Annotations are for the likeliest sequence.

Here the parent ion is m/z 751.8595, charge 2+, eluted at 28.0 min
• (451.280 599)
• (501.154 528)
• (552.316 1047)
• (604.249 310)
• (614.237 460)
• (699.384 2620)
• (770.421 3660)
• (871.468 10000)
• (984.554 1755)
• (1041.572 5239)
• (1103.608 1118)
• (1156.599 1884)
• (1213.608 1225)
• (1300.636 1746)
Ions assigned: 501.154 b6-H2O; 552.316 y4; 614.237 b7-H2O; 699.384 y5; 770.421 y6; 871.468 y7; 984.554 y8; 1041.572 y9; 1156.599 y10
Peptide candidates: {"SDSGN[Deamidated]GLTAFTYLR": "99%"}
Formula: C65H99N17O24 | Mass error: -0.3 ppm | Intensity explained: 84% | Bond coverage: 7 of 13 | Observed mass: 1501.704 Da | Order not shown by the fragments: S1-G4, T11-R14

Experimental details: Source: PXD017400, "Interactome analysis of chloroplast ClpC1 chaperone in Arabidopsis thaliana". Sample source (organism): Arabidopsis thaliana. Recorded for this sample: material: rosette leaf, StrepTactin affinity eluate. Digestion of the proteins employed trypsin. Instrument of acquisition: Q Exactive.